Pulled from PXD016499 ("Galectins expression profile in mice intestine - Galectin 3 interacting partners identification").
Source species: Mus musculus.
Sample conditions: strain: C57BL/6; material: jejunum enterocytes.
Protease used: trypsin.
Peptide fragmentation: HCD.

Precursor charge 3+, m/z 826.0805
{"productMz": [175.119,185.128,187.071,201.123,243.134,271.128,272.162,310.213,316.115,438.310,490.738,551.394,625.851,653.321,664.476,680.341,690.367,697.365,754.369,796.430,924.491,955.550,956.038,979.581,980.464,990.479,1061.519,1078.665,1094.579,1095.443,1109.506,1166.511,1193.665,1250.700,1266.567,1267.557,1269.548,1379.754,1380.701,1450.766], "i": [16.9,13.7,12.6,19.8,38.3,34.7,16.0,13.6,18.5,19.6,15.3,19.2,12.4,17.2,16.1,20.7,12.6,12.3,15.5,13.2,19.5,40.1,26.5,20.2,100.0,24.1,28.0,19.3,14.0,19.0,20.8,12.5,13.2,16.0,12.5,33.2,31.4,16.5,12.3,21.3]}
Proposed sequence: QPFPNIVQLGLC(cam)EPETSEVYR
Estimated probability: 99%
Molecular formula: C110H170N28O35S
Precursor error: +3.7 ppm
Bond coverage: 10 of 20
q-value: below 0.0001
Source protein: Apoptotic protease-activating factor 1 (Apaf1, O88879)
Position in protein: 558-578
Organism: Mus musculus
Precursor neutral mass: 2475.220 Da
Matched peaks: 175.119: y1, 653.321: y5, 754.369: y6, 980.464: y8, 490.738: y8 2+, 1109.506: y9, 1269.548: y10, 697.365: b6, 796.430: b7, 924.491: b8, 1094.579: b10, 680.341: b6-NH3